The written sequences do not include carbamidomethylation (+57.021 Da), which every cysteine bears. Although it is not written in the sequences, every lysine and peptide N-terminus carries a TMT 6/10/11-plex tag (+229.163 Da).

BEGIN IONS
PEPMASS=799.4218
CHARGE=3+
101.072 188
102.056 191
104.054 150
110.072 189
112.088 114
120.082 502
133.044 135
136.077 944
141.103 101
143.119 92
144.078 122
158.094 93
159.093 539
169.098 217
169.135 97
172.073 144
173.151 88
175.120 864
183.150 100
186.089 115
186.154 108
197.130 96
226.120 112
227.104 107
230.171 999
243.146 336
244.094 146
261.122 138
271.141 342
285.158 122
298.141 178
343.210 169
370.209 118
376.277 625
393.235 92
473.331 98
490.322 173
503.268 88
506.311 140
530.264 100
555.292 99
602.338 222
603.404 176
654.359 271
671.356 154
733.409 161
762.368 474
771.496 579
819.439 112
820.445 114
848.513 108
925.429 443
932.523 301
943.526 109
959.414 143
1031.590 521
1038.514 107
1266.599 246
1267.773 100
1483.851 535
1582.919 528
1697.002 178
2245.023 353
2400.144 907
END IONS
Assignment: DGTVCYIGNGVVLSPEALFR (secure)
Precursor mass error: +1.1 ppm
Explained intensity: 45%
Source protein: Adenylosuccinate synthetase (purA, A0A1K0JQT4)
Position in protein: 70-89
Precursor neutral mass: 2395.244 Da
Identified fragments: 175.120 y1+ | 506.311 y4+ | 819.439 y7+ | 932.523 y8+ | 1031.590 y9+ | 503.268 b3+ | 602.338 b4+ | 762.368 b5+ | 925.429 b6+ | 1038.514 b7+ | 1266.599 b10+ | 158.094 y1-NH3+ | 271.141 internal NGV | 285.158 internal IGN | 298.141 internal PEA | 370.209 internal NGVV | 102.056 Imm-E | 112.088 Imm-R-NH3 | 120.082 Imm-F | 133.044 Imm-C(cam) | 136.077 Imm-Y | 230.171 whole tag | 820.445 y7+ 13C

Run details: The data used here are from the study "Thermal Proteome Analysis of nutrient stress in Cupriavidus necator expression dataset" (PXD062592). The sample analysed here came from Cupriavidus necator H16. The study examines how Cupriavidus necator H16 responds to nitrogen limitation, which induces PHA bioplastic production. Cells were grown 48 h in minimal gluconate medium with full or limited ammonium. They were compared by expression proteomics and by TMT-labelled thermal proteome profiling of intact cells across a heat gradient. Recorded for this sample: strain: H16; material: cells. Digestion of the proteins employed trypsin. MS instrument: Q Exactive. Multiply charged fragments may be listed at their singly charged m/z, since the data were charge-deconvoluted.